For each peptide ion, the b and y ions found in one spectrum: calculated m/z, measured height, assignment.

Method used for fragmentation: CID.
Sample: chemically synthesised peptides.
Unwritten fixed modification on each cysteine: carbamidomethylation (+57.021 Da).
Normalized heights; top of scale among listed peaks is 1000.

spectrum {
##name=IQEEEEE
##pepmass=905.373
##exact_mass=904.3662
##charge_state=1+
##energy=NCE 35
m/z | Abundance | Ion
--- | --- | ---
371.19 | 40 | b(3)
406.15 | 30 | y(3)
500.24 | 200 | b(4)
535.19 | 60 | y(4)
629.28 | 300 | b(5)
664.23 | 180 | y(5)
758.32 | 1000 | b(6)
792.29 | 10 | y(6)
}

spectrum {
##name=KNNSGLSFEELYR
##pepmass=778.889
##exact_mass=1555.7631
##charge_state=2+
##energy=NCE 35
m/z | Abundance | Ion
--- | --- | ---
243.15 | 50 | b(2)
338.18 | 200 | y(2)
351.18 | 10 | b(7)++
357.19 | 220 | b(3)
444.22 | 160 | b(4)
451.27 | 220 | y(3)
472.23 | 40 | y(7)++
501.24 | 70 | b(5)
553.76 | 30 | b(10)++
557.28 | 20 | y(9)++
580.31 | 420 | y(4)
600.80 | 20 | y(10)++
614.33 | 550 | b(6)
657.82 | 30 | y(11)++
701.36 | 160 | b(7)
709.35 | 340 | y(5)
714.84 | 30 | y(12)++
848.43 | 110 | b(8)
856.42 | 340 | y(6)
943.45 | 1000 | y(7)
977.47 | 130 | b(9)
1056.54 | 170 | y(8)
1106.51 | 110 | b(10)
1113.56 | 420 | y(9)
1200.59 | 910 | y(10)
1219.60 | 120 | b(11)
1314.63 | 100 | y(11)
1382.66 | 160 | b(12)
}

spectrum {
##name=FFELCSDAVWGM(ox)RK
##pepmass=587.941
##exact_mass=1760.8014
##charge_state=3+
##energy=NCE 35
m/z | Abundance | Ion
--- | --- | ---
295.14 | 100 | b(2)
424.19 | 50 | b(3)
533.26 | 40 | y(9)++
537.27 | 20 | b(4)
613.28 | 90 | y(10)++
669.82 | 150 | y(11)++
734.34 | 1000 | y(12)++
808.36 | 120 | b(13)++
}

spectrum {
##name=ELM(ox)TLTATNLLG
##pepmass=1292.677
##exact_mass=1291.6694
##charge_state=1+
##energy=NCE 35
m/z | Abundance | Ion
--- | --- | ---
689.38 | 40 | y(7)
776.39 | 30 | b(7)
903.51 | 20 | y(9)
991.48 | 30 | b(9)
1104.56 | 1000 | b(10)
1217.64 | 900 | b(11)
}

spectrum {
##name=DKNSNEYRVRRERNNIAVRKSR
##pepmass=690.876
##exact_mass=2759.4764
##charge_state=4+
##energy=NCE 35
m/z | Abundance | Ion
--- | --- | ---
529.31 | 13 | y(9)++
559.25 | 13 | b(5)
568.63 | 13 | b(13)+++
585.35 | 13 | y(14)+++
606.64 | 27 | b(14)+++
607.37 | 40 | y(10)++
631.82 | 80 | b(10)++
637.38 | 27 | y(15)+++
644.66 | 53 | b(15)+++
645.42 | 27 | y(5)
671.89 | 440 | y(11)++
682.35 | 1000 | b(16)+++
709.87 | 187 | b(11)++
734.75 | 13 | y(17)+++
749.94 | 27 | y(12)++
791.09 | 13 | b(19)+++
801.78 | 13 | y(19)+++
829.54 | 27 | y(7)
833.78 | 80 | b(20)+++
839.79 | 53 | y(20)+++
851.35 | 40 | b(7)
852.44 | 27 | b(13)++
}

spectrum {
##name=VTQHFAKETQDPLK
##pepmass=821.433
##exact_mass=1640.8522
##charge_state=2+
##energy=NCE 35
m/z | Abundance | Ion
--- | --- | ---
260.20 | 10 | y(2)
357.25 | 450 | y(3)
466.24 | 100 | b(4)
472.28 | 70 | y(4)
515.28 | 10 | y(9)++
585.80 | 70 | b(10)++
588.82 | 10 | y(10)++
600.34 | 20 | y(5)
613.31 | 210 | b(5)
643.31 | 50 | b(11)++
657.35 | 300 | y(11)++
684.35 | 140 | b(6)
691.84 | 30 | b(12)++
701.38 | 220 | y(6)
721.38 | 70 | y(12)++
748.38 | 220 | b(13)++
771.90 | 150 | y(13)++
812.44 | 660 | b(7)
830.43 | 80 | y(7)
941.48 | 60 | b(8)
958.52 | 220 | y(8)
1029.56 | 440 | y(9)
1042.53 | 30 | b(9)
1170.59 | 90 | b(10)
1176.63 | 280 | y(10)
1285.62 | 1000 | b(11)
1313.68 | 140 | y(11)
1441.74 | 20 | y(12)
}

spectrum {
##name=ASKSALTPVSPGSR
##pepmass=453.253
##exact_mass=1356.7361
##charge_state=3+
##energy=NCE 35
m/z | Abundance | Ion
--- | --- | ---
208.62 | 80 | y(4)++
252.13 | 100 | y(5)++
319.17 | 30 | y(3)
330.19 | 150 | b(7)++
350.19 | 1000 | y(7)++
378.72 | 50 | b(8)++
400.72 | 60 | y(8)++
416.23 | 200 | y(4)
428.25 | 170 | b(9)++
445.24 | 60 | b(5)
471.77 | 170 | b(10)++
503.26 | 290 | y(5)
558.32 | 60 | b(6)
602.33 | 70 | y(6)
659.37 | 500 | b(7)
699.38 | 160 | y(7)
855.49 | 30 | b(9)
942.53 | 20 | b(10)
}

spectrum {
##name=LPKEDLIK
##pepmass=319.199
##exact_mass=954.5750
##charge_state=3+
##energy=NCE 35
m/z | Abundance | Ion
--- | --- | ---
260.20 | 10 | y(2)
292.16 | 20 | b(5)++
373.28 | 50 | y(3)
421.75 | 1000 | y(7)++
}

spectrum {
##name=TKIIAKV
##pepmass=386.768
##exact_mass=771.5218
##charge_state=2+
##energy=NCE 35
m/z | Abundance | Ion
--- | --- | ---
118.09 | 40 | y(1)
230.15 | 400 | b(2)
246.18 | 70 | y(2)
317.22 | 130 | y(3)
328.23 | 120 | b(6)++
336.24 | 90 | y(6)++
343.23 | 180 | b(3)
430.30 | 320 | y(4)
456.32 | 100 | b(4)
527.36 | 140 | b(5)
543.39 | 1000 | y(5)
655.45 | 250 | b(6)
}

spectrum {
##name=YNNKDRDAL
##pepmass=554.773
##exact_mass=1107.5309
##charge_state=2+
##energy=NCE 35
m/z | Abundance | Ion
--- | --- | ---
203.14 | 53 | y(2)
260.63 | 211 | b(4)++
278.11 | 421 | b(2)
295.15 | 18 | y(5)++
359.20 | 18 | y(6)++
392.16 | 70 | b(3)
396.19 | 140 | b(6)++
416.22 | 368 | y(7)++
453.71 | 1000 | b(7)++
473.24 | 631 | y(8)++
474.27 | 684 | y(4)
489.23 | 825 | b(8)++
520.25 | 123 | b(4)
589.29 | 877 | y(5)
635.28 | 281 | b(5)
717.39 | 351 | y(6)
831.43 | 667 | y(7)
906.41 | 53 | b(7)
945.47 | 35 | y(8)
977.44 | 18 | b(8)
}